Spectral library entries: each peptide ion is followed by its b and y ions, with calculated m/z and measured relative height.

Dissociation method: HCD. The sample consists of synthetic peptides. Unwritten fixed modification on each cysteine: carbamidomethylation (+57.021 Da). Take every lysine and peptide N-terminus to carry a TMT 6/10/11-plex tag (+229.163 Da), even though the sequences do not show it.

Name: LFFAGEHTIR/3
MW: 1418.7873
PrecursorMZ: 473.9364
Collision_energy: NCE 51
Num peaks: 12
175.119 43 y1
263.658 3 y4++
288.203 10 y2
343.254 100 b1
389.251 21 y3
490.323 62 b2
526.310 7 y4
637.391 13 b3
708.428 4 b4
712.374 3 y6
765.450 2 b5
783.411 1 y7

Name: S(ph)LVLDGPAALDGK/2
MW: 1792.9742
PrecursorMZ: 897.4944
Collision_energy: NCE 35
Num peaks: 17
376.276 28 y1
397.169 20 b1
433.297 100 y2
548.324 19 y3
609.321 22 b3
661.408 13 y4
722.405 6 b4
732.445 12 y5
803.482 16 y6
837.432 19 b5
894.453 2 b6
900.535 14 y7
957.557 64 y8
1062.543 2 b8
1072.584 14 y9
1185.668 10 y10
1284.736 5 y11

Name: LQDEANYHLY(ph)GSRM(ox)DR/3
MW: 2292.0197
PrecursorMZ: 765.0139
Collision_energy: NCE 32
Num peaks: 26
175.119 100 y1
290.146 10 y2
343.254 20 b1
369.172 9 y6++
437.181 5 y3
471.313 10 b2
490.686 7 y7++
547.228 11 y8++
586.340 53 b3
600.796 63 b8++
615.758 16 y9++
657.338 27 b9++
715.382 24 b4
737.336 10 y6
778.853 22 b10++
786.419 20 b5
789.830 10 y12++
807.364 6 b11++
854.351 15 y13++
900.462 45 b6
928.930 9 b13++
980.366 10 y7
1059.961 29 b15++
1063.526 46 b7
1093.450 9 y8
1230.509 4 y9

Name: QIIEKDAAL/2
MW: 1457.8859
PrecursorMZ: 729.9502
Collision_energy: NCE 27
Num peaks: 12
358.229 22 b1
471.313 15 b2
535.852 10 b5++
584.397 7 b3
593.366 100 b6++
628.884 36 b7++
664.403 68 b8++
713.440 9 b4
746.461 8 y5
875.504 4 y6
988.588 8 y7
1101.672 8 y8